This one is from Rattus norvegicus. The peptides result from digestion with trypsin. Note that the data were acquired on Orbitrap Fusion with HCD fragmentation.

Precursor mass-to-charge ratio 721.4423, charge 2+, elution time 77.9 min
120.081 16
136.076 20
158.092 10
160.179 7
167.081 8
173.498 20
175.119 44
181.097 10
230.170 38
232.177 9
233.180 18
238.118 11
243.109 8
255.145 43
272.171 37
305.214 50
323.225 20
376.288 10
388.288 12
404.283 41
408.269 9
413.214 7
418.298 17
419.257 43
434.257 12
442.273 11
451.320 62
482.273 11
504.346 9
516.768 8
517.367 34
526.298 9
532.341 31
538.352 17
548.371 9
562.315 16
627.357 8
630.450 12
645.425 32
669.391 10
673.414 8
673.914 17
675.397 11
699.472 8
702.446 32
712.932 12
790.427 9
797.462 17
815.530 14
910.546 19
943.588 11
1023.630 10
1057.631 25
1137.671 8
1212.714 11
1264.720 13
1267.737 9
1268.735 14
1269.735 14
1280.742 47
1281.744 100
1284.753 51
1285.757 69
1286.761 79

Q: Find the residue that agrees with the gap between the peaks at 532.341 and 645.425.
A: The distance between the peaks is 113.084, which fits the residue mass of leucine or isoleucine (L/I), 113.084.

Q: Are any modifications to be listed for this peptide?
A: Yes, namely a TMTpro tag on the N-terminus.

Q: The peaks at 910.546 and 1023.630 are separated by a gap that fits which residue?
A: It works out to 113.084, which fits leucine or isoleucine (L/I) (residue mass 113.084).

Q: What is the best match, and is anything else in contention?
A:
* (tmtpro)-NLLGLQNIPR, 0.99

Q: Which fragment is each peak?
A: 305.214 -> whole tag | 175.119 -> y1 | 255.145 -> y2-NH3 | 419.257 -> b1 | 272.171 -> y2 | 702.446 -> b4 | 645.425 -> b3 | 532.341 -> b2 | 1057.631 -> b7 | 910.546 -> y8 | 797.462 -> y7 | 815.530 -> b5 | 712.932 -> parent-NH3++ | 943.588 -> b6 | 482.273 -> y4-NH3 | 158.092 -> y1-NH3 | 1023.630 -> y9 | 504.346 -> a2 | 627.357 -> y5 | 413.214 -> internal-GLQN

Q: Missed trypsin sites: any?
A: Missed sites: 0.

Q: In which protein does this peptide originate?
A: Sodium-independent sulfate anion transporter (Slc26a11, F1M067), residues 155 to 164; the same sequence is also encoded elsewhere (other genes: 1).

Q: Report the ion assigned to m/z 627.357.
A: It is y5 at m/z 627.357: the last 5 residues (QNIPR), charge 1+.

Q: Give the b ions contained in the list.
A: b1, b2, b3, b4, b5, b6 and b7.